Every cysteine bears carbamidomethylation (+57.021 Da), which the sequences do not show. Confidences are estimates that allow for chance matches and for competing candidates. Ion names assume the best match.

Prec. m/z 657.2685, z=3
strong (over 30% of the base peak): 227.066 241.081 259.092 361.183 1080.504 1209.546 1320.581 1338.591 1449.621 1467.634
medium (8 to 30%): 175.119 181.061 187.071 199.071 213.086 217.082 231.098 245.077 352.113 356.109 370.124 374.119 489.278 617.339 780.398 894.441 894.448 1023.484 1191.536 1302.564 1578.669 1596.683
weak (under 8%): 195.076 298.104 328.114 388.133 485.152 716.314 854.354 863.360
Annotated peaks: y9 1080.504, int. EE-H2O 241.081, y10 1209.546, y11 1338.591, y11-H2O 1320.581, y3 361.183, b2-H2O 227.066, y12 1467.634, y12-H2O 1449.621, int. EE 259.092, y10-H2O 1191.536, y13 1596.683, y6 780.398, b2 245.077, b3-H2O 356.109, y4 489.278, y5 617.339, y13-H2O 1578.669, y1 175.119, y7 894.441, int. EE-CO 231.098, a2 217.082, int. EEE-H2O 370.124, int. EG 187.071, b3 374.119, y8 1023.484, int. EEE 388.133, y14-H2O^2 854.354, b4-H2O 485.152, y14^2 863.360
Leading candidate: EDEEEEEGENYQKGER
Certainty: 0.99
Alternatives: none found
Modified residues: none; Elemental formula: C78H116N22O38; Theoretical neutral mass: 1968.7821 Da; Precursor error: +0.8 ppm; Bonds covered: 13 of 15; Observed mass: 1968.784 Da

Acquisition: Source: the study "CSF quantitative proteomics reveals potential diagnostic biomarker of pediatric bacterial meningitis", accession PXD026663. Sample source (organism): Homo sapiens. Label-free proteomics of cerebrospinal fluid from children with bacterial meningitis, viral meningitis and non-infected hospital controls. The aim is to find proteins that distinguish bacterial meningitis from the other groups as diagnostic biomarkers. Conditions of this sample: material: cerebrospinal fluid. Enzyme: trypsin. The instrument was Q Exactive. Peaks come from MaxQuant's processed lists, in which most multiply charged fragments are given as 1+.